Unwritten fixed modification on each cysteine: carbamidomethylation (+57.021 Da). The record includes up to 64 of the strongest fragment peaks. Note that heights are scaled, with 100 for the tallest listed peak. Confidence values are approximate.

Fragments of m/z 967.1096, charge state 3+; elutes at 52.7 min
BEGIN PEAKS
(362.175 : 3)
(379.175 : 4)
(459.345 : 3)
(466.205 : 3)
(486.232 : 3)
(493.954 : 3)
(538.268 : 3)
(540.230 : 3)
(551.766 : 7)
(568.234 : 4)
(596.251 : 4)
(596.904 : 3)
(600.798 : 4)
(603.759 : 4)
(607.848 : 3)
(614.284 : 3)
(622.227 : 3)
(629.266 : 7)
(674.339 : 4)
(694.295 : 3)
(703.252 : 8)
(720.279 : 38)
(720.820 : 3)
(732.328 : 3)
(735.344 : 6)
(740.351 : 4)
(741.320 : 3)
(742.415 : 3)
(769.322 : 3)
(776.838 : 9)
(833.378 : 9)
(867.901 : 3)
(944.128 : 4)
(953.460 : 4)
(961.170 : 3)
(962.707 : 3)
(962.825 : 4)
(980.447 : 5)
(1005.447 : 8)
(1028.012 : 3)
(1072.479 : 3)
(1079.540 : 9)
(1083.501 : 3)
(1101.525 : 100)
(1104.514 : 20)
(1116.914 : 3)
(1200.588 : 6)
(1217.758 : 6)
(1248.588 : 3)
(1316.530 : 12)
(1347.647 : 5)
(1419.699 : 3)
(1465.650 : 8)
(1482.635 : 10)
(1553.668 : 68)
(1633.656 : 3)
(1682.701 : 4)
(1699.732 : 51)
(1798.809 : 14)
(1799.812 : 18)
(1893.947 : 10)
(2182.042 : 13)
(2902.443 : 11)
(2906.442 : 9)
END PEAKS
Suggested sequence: AQM[Oxidation]NCVPGMVTEFAFVPTYTTAEYR
Reliability: probable, 90%
PTMs: oxidation on M3
Calculated mass: 2898.3027 Da
Error: +1.5 ppm
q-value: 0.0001
Observed mass: 2898.307 Da
Order taken from the database: A1-V6, P7-A14, P17-Y19, A22-R25
Ion assignments:
362.175  y6-NH3++
538.268  y4
600.798  y10++
674.339  y11++
703.252  b6-NH3
720.279  b6
740.351  y6
1083.501  y9-H2O
1101.525  y9
1200.588  y10
1316.530  b12-H2O
1347.647  y11
1682.701  b15-NH3
1699.732  b15
1798.809  b16
1799.812  b16 isotope

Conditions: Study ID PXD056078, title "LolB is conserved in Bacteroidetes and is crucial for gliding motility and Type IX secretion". The sample comes from Flavobacterium johnsoniae. The protease used was trypsin. Analysis was carried out on timsTOF Pro.